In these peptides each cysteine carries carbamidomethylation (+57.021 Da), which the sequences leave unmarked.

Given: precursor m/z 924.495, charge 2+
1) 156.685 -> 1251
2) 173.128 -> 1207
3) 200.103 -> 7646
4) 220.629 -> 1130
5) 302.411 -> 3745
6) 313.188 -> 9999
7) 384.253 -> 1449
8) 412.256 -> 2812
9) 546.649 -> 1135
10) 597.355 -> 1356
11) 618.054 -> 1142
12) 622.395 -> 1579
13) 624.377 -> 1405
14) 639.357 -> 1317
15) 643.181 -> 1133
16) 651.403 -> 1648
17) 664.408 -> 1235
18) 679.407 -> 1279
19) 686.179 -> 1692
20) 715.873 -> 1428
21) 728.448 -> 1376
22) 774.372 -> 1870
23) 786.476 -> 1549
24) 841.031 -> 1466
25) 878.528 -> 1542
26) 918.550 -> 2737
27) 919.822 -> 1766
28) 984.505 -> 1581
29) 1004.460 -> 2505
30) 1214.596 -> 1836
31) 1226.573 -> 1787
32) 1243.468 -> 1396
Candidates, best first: {"AQLVPLPPSTYVEFTVS": "moderate"}
Neutral mass: 1846.975 Da
Ions assigned: 200.103 (b2); 313.188 (b3); 412.256 (b4); 622.395 (b6)

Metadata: Biological source: Homo sapiens. Conditions of this sample: material: synovial fluid; clinical group: knee osteoarthritis. Proteolysis: trypsin. Measured on Q Exactive HF-X (HCD).